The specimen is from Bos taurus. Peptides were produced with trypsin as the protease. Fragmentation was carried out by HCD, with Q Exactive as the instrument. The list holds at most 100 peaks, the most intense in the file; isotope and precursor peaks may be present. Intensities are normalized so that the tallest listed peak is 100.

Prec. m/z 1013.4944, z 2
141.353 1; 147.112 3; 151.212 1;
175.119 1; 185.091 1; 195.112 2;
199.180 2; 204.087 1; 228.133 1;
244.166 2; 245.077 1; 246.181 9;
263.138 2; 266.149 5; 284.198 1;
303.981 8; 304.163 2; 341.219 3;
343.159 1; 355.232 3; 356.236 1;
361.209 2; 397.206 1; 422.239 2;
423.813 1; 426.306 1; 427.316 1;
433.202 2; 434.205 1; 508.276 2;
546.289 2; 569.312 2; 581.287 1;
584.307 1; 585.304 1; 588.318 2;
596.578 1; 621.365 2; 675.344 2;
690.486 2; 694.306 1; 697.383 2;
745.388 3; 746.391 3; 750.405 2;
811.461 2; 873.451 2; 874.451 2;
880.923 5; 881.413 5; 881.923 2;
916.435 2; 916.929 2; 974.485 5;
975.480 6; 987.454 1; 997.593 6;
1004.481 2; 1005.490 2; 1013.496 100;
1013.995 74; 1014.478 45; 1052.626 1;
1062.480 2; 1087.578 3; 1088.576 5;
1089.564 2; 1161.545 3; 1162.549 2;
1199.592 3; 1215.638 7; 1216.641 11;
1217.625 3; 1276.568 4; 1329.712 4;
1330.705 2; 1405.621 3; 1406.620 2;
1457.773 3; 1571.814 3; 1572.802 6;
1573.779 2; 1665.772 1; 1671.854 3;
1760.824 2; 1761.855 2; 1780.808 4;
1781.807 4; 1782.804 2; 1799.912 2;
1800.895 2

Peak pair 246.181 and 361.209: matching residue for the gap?
That is a gap of 115.028, so it matches aspartate (D) (residue mass 115.027).

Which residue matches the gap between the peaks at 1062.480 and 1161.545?
Spacing 99.065 -> valine (V), residue mass 99.068.

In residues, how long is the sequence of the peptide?
The peptide is 21 residues long.

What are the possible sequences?
PPAPGPASGGSGEVDELFDVK
Conf.: 99%

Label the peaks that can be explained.
y1: 147.112
b2: 195.112
y2: 246.181
b3: 266.149
y3: 361.209
y4: 508.276
b7: 588.318
y5: 621.365
b8: 675.344
y6: 750.405
y18++: 880.923
y19++: 916.435
y19++ M+1: 916.929
parent-H2O++: 1004.481
parent++: 1013.496
parent++ M+1: 1013.995
b13: 1062.480
b14: 1161.545
b14 M+1: 1162.549
b15: 1276.568
b16: 1405.621
b16 M+1: 1406.620
b18: 1665.772
y18: 1760.824
b19: 1780.808
b19 M+1: 1781.807
b19 M+2: 1782.804

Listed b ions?
b2, b3, b7, b8, b13, b14, b15, b16, b18 and b19.